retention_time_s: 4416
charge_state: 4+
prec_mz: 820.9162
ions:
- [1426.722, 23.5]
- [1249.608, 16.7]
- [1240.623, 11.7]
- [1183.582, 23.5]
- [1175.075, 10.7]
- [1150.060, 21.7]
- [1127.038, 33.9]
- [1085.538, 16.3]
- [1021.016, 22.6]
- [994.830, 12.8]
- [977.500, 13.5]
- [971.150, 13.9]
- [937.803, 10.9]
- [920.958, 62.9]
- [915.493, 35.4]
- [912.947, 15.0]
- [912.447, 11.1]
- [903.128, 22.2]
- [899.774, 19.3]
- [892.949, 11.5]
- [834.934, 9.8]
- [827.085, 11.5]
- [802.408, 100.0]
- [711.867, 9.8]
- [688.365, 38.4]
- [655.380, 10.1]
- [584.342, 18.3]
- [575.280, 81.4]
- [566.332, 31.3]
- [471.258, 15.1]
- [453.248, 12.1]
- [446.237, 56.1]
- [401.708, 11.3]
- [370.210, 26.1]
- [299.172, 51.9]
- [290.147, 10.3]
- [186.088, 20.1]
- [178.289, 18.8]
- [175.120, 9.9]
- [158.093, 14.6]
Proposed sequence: NALATIAQAQEESLGDNKPADDLLNLEGVDR
Chance of being right: 99%
Elemental formula: C137H226N40O53
Backbone bonds with an ion: 22 of 30
Protein: Transcription termination/antitermination protein NusA (nusA, P0AFF8)
Protein positions: 412-442
Protein's organism: Escherichia coli
Observed mass: 3279.636 Da
Interpreted peaks:
| m/z | ion |
|---|---|
| 158.093 | a2 |
| 175.120 | y1 |
| 186.088 | b2 |
| 290.147 | y2 |
| 299.172 | b3 |
| 370.210 | b4 |
| 401.708 | y7^2 |
| 446.237 | y4 |
| 453.248 | b5-H2O |
| 471.258 | b5 |
| 566.332 | b6-H2O |
| 575.280 | y5 |
| 584.342 | b6 |
| 655.380 | b7 |
| 688.365 | y6 |
| 802.408 | y7 |
| 834.934 | y15^2 |
| 899.774 | y25^3 |
| 912.447 | y17-NH3^2 |
| 912.947 | y17-NH3^2 M+1 |
| 915.493 | y8 |
| 920.958 | y17^2 |
| 971.150 | y27^3 |
| 977.500 | y18^2 |
| 994.830 | y28^3 |
| 1021.016 | y19^2 |
| 1085.538 | y20^2 |
| 1127.038 | b22^2 |
| 1150.060 | y21^2 |
| 1175.075 | b23-NH3^2 |
| 1183.582 | b23^2 |
| 1240.623 | b12 |
| 1249.608 | y23^2 |
| 1426.722 | y13 |

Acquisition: This sample is of Escherichia coli origin. Sample details: fraction: peptide SEC fraction 7. The proteins were cleaved with trypsin. Instrument = Orbitrap Fusion Lumos; fragmentation = HCD.